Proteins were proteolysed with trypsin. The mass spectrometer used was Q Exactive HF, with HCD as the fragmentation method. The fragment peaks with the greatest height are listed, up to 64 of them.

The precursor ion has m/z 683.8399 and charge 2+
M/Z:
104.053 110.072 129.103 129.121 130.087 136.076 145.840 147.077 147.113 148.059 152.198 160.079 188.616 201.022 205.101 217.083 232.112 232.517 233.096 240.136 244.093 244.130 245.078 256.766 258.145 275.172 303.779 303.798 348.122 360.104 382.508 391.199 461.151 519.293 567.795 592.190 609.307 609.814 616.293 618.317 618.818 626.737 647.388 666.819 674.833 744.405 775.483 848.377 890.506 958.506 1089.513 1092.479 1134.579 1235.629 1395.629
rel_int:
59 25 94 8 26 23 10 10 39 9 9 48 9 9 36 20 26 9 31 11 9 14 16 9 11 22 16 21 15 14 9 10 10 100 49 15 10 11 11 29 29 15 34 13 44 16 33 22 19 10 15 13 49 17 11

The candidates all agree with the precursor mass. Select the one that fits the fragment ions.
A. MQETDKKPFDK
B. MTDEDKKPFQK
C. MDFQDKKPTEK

Answer: B
Matches among the b and y ions: 3 for A, 14 for B and 3 for C.

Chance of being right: 99%
Annotation:
y4	519.293
y1-18	129.103
imm. M	104.053
y9	1134.579
y9^2	567.795
prec-18^2	674.833
y1	147.113
a2	205.101
y5	647.388
y6	775.483
b2	233.096
y10^2 iso1	618.818
y10^2	618.317
y1-17	130.087
y2	275.172
b7	848.377
internal TD	217.083
y7	890.506
y10	1235.629
internal DE	245.078
b3	348.122
b5	592.190
internal DED	360.104
internal DK	244.130
y2-17	258.145
y10-18^2 iso1	609.814
internal TDED	461.151
y10-18^2	609.307